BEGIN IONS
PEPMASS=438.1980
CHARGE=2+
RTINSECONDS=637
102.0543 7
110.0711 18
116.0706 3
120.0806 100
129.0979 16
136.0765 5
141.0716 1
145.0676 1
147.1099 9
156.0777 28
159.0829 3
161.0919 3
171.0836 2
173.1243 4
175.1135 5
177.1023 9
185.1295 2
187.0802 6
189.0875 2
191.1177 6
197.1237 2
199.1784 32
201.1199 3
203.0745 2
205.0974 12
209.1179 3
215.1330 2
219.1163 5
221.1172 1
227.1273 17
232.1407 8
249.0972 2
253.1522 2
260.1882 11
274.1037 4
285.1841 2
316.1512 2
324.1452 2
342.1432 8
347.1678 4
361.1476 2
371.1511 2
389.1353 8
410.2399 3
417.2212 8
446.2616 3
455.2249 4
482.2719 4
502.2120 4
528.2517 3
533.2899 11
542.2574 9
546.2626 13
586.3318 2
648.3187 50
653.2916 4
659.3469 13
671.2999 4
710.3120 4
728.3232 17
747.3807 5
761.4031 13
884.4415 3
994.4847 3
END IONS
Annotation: imm(E) 102.0543, imm(H) 110.0711, imm(F) 120.0806, y(1) 156.0777, a(2) 177.1023, b(2) 205.0974, internal GES 274.1037, internal SLD 316.1512, y(3) 342.1432, y(4) 455.2249, y(5) 542.2574, y(6)-18 653.2916, y(6) 671.2999, y(7)-18 710.3120, y(7) 728.3232
Sequences that fit: {"FGESLDAH": "99%"}
Modified residues: none; Molecular formula: C38H54N10O14; Calculated mass: 874.3821 Da; Precursor error: -0.7 ppm; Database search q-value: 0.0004; Neutral mass: 874.381 Da; Specificity: one end was not made by the enzyme; Residues whose order the peaks leave open: D6-A7

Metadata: The digest was prepared with trypsin.